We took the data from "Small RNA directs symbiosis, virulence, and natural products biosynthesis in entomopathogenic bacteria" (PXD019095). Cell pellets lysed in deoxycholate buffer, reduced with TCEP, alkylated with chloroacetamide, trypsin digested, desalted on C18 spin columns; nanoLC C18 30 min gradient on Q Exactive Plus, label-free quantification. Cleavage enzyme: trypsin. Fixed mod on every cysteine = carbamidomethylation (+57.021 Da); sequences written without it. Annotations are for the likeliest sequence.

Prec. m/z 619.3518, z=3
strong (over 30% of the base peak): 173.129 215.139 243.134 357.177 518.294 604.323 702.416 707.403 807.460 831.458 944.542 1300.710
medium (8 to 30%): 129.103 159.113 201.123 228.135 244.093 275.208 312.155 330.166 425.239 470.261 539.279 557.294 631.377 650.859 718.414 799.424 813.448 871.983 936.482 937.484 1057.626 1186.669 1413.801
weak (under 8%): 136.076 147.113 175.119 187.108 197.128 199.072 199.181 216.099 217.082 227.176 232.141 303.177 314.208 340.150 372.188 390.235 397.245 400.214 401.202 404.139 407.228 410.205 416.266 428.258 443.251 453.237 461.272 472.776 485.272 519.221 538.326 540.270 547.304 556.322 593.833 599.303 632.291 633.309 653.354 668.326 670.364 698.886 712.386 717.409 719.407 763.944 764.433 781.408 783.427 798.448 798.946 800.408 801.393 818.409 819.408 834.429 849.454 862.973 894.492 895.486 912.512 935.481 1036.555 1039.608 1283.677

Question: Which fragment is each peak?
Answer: {"y1": 147.113, "y2": 275.208, "y3": 390.235, "y4": 461.272, "y5": 518.294, "y6": 631.377, "y7": 702.416, "y8": 831.458, "y9": 944.542, "y9²⁺": 472.776, "y10": 1057.626, "y11": 1186.669, "y11²⁺": 593.833, "y12": 1300.710, "y12²⁺": 650.859, "y13": 1413.801, "y13²⁺": 707.403, "y14²⁺": 763.944, "y15²⁺": 807.460, "y16²⁺": 871.983, "b2": 243.134, "b3": 330.166, "b4": 443.251, "b7": 799.424, "b8": 912.512, "y1-H2O": 129.103, "y3-NH3²⁺": 187.108, "y8-H2O": 813.448, "y8-H2O²⁺": 407.228, "y10-H2O": 1039.608, "y12-NH3": 1283.677, "y13-NH3²⁺": 698.886, "y15-H2O²⁺": 798.448, "y15-NH3²⁺": 798.946, "y16-H2O²⁺": 862.973, "b3-H2O": 312.155, "b4-H2O": 425.239, "b5-H2O": 538.326, "b6-NH3": 653.354, "b7-H2O": 781.408, "b8-H2O": 894.492, "b8-NH3": 895.486, "a2": 215.139, "int SI-CO": 173.129, "int ES-H2O": 199.072, "int II-CO": 199.181, "int SI": 201.123, "int NE-CO": 216.099, "int ES": 217.082, "int II": 227.176, "int IN": 228.135, "int NE": 244.093, "int SII": 314.208, "int INE": 357.177, "int GADK": 372.188, "int IINE": 470.261, "y14²⁺ M+1": 764.433}

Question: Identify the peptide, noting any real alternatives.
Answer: LESIINELLEAIGADKK - firm
Apparently also in the isolation window: SVPGYSNIVSMIGMLAGR, 3+, precursor 617.99. Ions: y1 175.119, y2 232.141, y3 303.177, y4 416.266, y5 547.304, y6 604.323, y7 717.409, b8 818.409, y9 935.481